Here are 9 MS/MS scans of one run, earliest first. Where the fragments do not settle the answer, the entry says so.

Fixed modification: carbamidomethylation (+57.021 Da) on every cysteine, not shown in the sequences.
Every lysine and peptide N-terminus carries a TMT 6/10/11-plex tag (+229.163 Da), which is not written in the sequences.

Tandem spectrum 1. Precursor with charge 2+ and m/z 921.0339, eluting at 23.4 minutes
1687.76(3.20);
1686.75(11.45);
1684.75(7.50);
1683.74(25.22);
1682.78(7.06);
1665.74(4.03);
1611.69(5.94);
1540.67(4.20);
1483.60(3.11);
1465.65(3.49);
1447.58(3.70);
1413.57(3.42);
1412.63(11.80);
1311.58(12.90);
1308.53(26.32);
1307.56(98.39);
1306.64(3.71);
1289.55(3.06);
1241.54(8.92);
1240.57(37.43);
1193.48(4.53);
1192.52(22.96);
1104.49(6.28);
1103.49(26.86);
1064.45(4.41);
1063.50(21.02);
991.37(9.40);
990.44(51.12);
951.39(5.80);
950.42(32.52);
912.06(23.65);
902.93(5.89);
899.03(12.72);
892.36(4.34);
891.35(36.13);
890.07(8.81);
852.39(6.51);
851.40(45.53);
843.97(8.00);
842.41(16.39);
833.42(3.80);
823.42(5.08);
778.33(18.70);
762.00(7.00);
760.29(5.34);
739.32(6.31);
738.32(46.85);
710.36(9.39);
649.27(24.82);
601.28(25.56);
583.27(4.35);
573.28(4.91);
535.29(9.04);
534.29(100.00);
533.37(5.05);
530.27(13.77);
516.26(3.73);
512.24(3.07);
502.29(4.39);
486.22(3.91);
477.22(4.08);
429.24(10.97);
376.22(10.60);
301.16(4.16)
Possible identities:
#1 AQTAHIVLEDGTK | 99%
Molecular formula: C75[13C]8H139N19[15N]2O25; Calculated monoisotopic mass: 1840.0460 Da; Intensity explained: 86%; Measured neutral mass: 1840.053 Da
Marked peaks: 376.22 is y1; 477.22 is y2; 534.29 is y3; 649.27 is y4; 778.33 is y5; 891.35 is y6; 990.44 is y7; 1103.49 is y8; 1240.57 is y9; 1311.58 is y10; 1412.63 is y11; 1540.67 is y12; 301.16 is b1; 429.24 is b2; 530.27 is b3; 601.28 is b4; 738.32 is b5; 851.40 is b6; 950.42 is b7; 1063.50 is b8; 1192.52 is b9; 1307.56 is b10; 1465.65 is b12; 516.26 is y3-H2O; 760.29 is y5-H2O; 512.24 is b3-H2O; 583.27 is b4-H2O; 833.42 is b6-H2O; 1289.55 is b10-H2O; 1447.58 is b12-H2O; 502.29 is a3; 573.28 is a4; 710.36 is a5; 823.42 is a6; 912.06 is precursor-H2O++; 535.29 is y3 13C; 739.32 is b5 13C; 852.39 is b6 13C; 892.36 is y6 13C; 951.39 is b7 13C; 991.37 is y7 13C; 1064.45 is b8 13C; 1104.49 is y8 13C; 1193.48 is b9 13C; 1241.54 is y9 13C; 1308.53 is b10 13C; 1413.57 is y11 13C

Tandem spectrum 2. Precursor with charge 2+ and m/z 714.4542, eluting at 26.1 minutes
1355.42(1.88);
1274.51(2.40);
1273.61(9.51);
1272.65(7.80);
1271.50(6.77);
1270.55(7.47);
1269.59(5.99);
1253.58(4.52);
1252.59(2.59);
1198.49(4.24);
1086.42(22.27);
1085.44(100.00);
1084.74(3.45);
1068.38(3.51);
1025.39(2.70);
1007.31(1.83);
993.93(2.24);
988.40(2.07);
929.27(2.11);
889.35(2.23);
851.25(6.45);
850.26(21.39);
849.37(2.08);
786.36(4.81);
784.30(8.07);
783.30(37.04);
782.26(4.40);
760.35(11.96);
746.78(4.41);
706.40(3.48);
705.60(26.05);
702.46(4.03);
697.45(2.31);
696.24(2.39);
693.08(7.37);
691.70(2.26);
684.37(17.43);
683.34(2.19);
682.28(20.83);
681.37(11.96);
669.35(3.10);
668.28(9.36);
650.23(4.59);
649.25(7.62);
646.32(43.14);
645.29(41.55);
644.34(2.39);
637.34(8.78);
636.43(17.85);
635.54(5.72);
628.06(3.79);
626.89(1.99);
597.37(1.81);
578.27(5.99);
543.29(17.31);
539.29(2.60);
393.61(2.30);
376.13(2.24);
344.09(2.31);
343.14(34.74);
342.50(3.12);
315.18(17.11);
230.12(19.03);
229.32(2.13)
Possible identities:
#1 LPVEDKIR | 99%
Molecular formula: C59[13C]8H116N14[15N]2O17; Calculated monoisotopic mass: 1426.8913 Da; Intensity explained: 52%; Measured neutral mass: 1426.894 Da
Marked peaks: 645.29 is y3; 760.35 is y4; 889.35 is y5; 988.40 is y6; 1085.44 is y7; 543.29 is y7++; 343.14 is b1; 539.29 is b3; 668.28 is b4; 783.30 is b5; 1253.58 is b7; 315.18 is a1; 705.60 is precursor-H2O++; 669.35 is b4 13C; 784.30 is b5 13C; 1086.42 is y7 13C

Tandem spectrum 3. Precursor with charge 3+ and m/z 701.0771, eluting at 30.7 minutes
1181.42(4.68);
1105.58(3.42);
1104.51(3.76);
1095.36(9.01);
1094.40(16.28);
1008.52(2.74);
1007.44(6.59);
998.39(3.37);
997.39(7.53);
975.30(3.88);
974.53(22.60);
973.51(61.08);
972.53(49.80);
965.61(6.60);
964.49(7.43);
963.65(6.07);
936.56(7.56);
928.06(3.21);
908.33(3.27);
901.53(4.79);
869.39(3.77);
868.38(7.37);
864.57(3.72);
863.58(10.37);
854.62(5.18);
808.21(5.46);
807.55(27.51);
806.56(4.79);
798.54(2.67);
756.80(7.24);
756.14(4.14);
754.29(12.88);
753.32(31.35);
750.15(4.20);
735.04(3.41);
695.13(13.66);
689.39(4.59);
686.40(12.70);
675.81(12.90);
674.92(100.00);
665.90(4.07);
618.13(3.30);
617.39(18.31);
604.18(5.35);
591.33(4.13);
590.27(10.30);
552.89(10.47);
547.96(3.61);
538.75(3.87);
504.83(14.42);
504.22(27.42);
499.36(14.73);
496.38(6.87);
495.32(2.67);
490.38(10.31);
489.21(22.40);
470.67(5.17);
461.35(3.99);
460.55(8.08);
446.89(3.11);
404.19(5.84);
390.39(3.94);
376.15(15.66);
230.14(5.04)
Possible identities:
#1 GYKLSPEDYTLK | 99%
Molecular formula: C89[13C]12H160N17[15N]3O27; Calculated monoisotopic mass: 2100.2075 Da; Intensity explained: 51%; Measured neutral mass: 2100.209 Da
Marked peaks: 376.15 is y1; 489.21 is y2; 590.27 is y3; 753.32 is y4; 868.38 is y5; 997.39 is y6; 499.36 is y6++; 1094.40 is y7; 1181.42 is y8; 404.19 is b3++; 460.55 is b4++; 1007.44 is b5; 504.22 is b5++; 1104.51 is b6; 552.89 is b6++; 617.39 is b7++; 674.92 is b8++; 863.58 is b11++; 695.13 is precursor-H2O+++; 754.29 is y4 13C; 869.39 is y5 13C; 998.39 is y6 13C; 1008.52 is b5 13C; 1095.36 is y7 13C

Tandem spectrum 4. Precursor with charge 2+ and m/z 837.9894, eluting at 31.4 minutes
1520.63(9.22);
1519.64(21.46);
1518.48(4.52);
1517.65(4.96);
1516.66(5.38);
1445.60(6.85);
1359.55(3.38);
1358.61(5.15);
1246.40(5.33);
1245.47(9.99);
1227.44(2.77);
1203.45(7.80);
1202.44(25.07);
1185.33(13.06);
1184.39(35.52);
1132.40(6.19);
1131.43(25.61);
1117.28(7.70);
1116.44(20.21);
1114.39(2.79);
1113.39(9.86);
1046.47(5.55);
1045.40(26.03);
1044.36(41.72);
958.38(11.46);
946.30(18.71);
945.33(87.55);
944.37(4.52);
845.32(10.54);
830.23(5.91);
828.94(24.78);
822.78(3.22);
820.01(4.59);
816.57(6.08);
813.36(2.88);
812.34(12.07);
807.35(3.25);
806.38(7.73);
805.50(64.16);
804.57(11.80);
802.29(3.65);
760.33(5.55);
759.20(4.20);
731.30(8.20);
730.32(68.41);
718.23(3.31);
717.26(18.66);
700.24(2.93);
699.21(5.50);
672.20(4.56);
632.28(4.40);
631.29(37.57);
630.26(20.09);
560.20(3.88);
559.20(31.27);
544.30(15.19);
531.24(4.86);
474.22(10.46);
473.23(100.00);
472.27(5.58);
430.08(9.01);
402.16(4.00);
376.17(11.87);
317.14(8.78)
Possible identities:
#1 SIEASLDVSAPK | 99%
Molecular formula: C68[13C]8H129N15[15N]2O24; Calculated monoisotopic mass: 1673.9605 Da; Intensity explained: 78%; Measured neutral mass: 1673.964 Da
Marked peaks: 376.17 is y1; 473.23 is y2; 544.30 is y3; 631.29 is y4; 730.32 is y5; 845.32 is y6; 958.38 is y7; 1116.44 is y9; 1245.47 is y10; 1358.61 is y11; 317.14 is b1; 430.08 is b2; 559.20 is b3; 630.26 is b4; 717.26 is b5; 830.23 is b6; 945.33 is b7; 1044.36 is b8; 1131.43 is b9; 1202.44 is b10; 1227.44 is y10-H2O; 699.21 is b5-H2O; 812.34 is b6-H2O; 1113.39 is b9-H2O; 1184.39 is b10-H2O; 402.16 is a2; 531.24 is a3; 802.29 is a6; 828.94 is precursor-H2O++; 474.22 is y2 13C; 560.20 is b3 13C; 632.28 is y4 13C; 718.23 is b5 13C; 731.30 is y5 13C; 946.30 is b7 13C; 1114.39 is b9-H2O 13C; 1117.28 is y9 13C; 1132.40 is b9 13C; 1185.33 is b10-H2O 13C; 1203.45 is b10 13C; 1246.40 is y10 13C; 1359.55 is y11 13C

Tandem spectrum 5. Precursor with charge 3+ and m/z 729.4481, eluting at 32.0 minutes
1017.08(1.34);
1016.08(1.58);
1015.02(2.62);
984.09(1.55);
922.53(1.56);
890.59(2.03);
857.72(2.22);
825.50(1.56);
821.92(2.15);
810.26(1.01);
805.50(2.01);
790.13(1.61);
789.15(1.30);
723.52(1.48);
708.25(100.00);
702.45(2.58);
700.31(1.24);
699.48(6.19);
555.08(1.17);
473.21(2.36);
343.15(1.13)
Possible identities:
#1 ISM(+15.99)PDVGLNLKAPK | 90%
Molecular formula: C90[13C]12H175N20[15N]3O26S; Calculated monoisotopic mass: 2185.3113 Da; Intensity explained: 9%; Measured neutral mass: 2185.322 Da
Marked peaks: 699.48 is y9++; 805.50 is y11++; 821.92 is b11++; 857.72 is b12++

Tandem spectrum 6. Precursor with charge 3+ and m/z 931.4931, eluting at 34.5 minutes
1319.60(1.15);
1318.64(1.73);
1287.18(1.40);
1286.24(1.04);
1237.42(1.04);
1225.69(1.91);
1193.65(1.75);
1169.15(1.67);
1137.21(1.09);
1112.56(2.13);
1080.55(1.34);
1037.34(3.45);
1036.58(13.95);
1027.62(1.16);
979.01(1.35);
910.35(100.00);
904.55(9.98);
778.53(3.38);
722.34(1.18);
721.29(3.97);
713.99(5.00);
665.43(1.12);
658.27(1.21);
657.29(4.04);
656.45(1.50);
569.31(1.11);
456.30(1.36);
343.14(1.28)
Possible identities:
#1 LLISLSQGNRDESTNVDM(+15.99)SLAQR | 90%
Molecular formula: C112[13C]4H199N34[15N]O42S; Calculated monoisotopic mass: 2791.4337 Da; Intensity explained: 23%; Measured neutral mass: 2791.457 Da
Marked peaks: 721.29 is y6; 904.55 is y16++; 1112.56 is y20++; 713.99 is b11++; 778.53 is b12++; 1036.58 is b17++; 722.34 is y6 13C

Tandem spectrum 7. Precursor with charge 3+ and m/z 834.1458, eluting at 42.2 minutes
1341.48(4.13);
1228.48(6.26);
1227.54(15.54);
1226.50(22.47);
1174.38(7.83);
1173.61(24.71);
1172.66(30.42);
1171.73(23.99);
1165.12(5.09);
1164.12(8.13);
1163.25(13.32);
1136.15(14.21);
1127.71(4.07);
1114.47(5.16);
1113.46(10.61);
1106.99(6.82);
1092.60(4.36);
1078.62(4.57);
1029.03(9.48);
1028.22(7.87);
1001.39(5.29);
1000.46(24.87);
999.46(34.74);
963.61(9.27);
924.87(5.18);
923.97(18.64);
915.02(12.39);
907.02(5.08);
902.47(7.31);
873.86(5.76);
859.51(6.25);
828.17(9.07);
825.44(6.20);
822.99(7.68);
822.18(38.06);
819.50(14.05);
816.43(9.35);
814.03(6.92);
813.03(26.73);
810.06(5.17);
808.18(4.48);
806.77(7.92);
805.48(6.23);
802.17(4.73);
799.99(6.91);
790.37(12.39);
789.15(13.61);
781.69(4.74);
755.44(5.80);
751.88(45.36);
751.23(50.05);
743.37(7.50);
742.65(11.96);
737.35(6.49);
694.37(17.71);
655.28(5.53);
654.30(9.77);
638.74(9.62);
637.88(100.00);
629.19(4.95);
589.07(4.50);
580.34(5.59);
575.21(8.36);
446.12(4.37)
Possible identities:
#1 SEELNKDLNPFTPLVGIR | 99%
Molecular formula: C107[13C]8H188N26[15N]2O33; Calculated monoisotopic mass: 2499.4103 Da; Intensity explained: 52%; Measured neutral mass: 2499.416 Da
Marked peaks: 654.30 is y6; 755.44 is y7; 902.47 is y8; 999.46 is y9; 1113.46 is y10; 1226.50 is y11; 1341.48 is y12; 907.02 is y14++; 1028.22 is y16++; 1092.60 is y17++; 446.12 is b2; 575.21 is b3; 802.17 is b5; 580.34 is b6++; 637.88 is b7++; 694.37 is b8++; 751.23 is b9++; 799.99 is b10++; 923.97 is b12++; 1029.03 is b14++; 1078.62 is b15++; 1106.99 is b16++; 737.35 is y7-H2O; 915.02 is b12-H2O++; 963.61 is y15++ or b13-H2O++; 828.17 is precursor-H2O+++; 655.28 is y6 13C; 1000.46 is y9 13C; 1114.47 is y10 13C; 1227.54 is y11 13C

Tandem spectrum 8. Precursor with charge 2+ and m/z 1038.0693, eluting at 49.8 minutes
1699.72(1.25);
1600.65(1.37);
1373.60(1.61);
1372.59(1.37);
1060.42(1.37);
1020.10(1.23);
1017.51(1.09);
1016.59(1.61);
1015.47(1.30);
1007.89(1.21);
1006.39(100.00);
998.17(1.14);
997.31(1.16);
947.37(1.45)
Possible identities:
#1 M(+15.99)VGGIAQIIAAQEEMLR | 60%
Measured neutral mass: 2074.124 Da
Marked peaks: 1015.47 is b8

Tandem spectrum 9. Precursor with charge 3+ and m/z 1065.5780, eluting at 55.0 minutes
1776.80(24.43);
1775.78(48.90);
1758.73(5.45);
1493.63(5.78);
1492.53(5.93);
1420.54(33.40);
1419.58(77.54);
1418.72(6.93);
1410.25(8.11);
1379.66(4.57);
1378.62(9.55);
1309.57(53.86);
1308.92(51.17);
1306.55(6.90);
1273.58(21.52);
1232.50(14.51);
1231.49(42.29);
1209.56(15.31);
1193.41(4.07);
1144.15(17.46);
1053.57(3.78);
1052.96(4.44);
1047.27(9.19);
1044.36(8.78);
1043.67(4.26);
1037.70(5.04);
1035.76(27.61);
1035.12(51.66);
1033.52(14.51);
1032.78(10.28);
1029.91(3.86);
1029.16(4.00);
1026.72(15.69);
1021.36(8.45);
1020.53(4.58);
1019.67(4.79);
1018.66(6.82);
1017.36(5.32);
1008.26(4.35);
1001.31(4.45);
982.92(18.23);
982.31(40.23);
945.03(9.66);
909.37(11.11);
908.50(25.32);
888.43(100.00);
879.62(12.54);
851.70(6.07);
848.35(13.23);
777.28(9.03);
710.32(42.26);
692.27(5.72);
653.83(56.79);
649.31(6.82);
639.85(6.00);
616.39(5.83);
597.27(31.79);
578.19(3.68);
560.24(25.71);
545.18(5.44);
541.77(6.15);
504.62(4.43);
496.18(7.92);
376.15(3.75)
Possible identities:
#1 HEPVGVCGQIIPWNFPLLMQAW(+15.99)K | 98%
Molecular formula: C144[13C]8H230N34[15N]2O35S2; Calculated monoisotopic mass: 3193.6975 Da; Intensity explained: 73%; Measured neutral mass: 3193.712 Da
Marked peaks: 376.15 is y1; 578.19 is y2; 649.31 is y3; 777.28 is y4; 1021.36 is y6; 1231.49 is y8; 616.39 is y8++; 1378.62 is y9; 1492.53 is y10; 1775.78 is y12; 888.43 is y12++; 945.03 is y13++; 1001.31 is y14++; 496.18 is b2; 692.27 is b4; 848.35 is b6; 1008.26 is b7; 504.62 is b7++; 1193.41 is b9; 597.27 is b9++; 1306.55 is b10; 653.83 is b10++; 1419.58 is b11; 710.32 is b11++; 851.70 is b13++; 982.31 is b15++; 1144.15 is b18++; 1209.56 is b19++; 1273.58 is b20++; 1309.57 is b21++; 1410.25 is b22++; 560.24 is y2-H2O; 1758.73 is y12-NH3; 908.50 is y5 or b14++; 1232.50 is y8 13C; 1379.66 is y9 13C; 1420.54 is b11 13C; 1493.63 is y10 13C; 1776.80 is y12 13C

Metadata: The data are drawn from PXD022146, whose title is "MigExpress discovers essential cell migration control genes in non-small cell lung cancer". Origin (species): Homo sapiens. Proteomes of 54 non-small cell lung cancer cell lines, classed by measured migration speed, were profiled to find genes whose expression differs between fast- and slow-migrating cells. Cell lines were multiplexed with TMT10plex together with a pooled reference, and each plex was fractionated before LC-MS. Urea lysis, in-solution tryptic digestion, SepPAK cleanup, TMT10plex labelling, trimodal mixed-mode fractionation into 32 fractions; DDA multi-notch MS3 on Orbitrap Fusion Lumos, 1 h gradient per fraction. Experimental condition: material: cultured cells (cell lysate); medium: RPMI with 10% FBS. Digestion was done with trypsin. The measurements used Orbitrap Fusion Lumos as the mass spectrometer and CID for fragmentation. The fragment scans are low resolution (about ±0.5 m/z).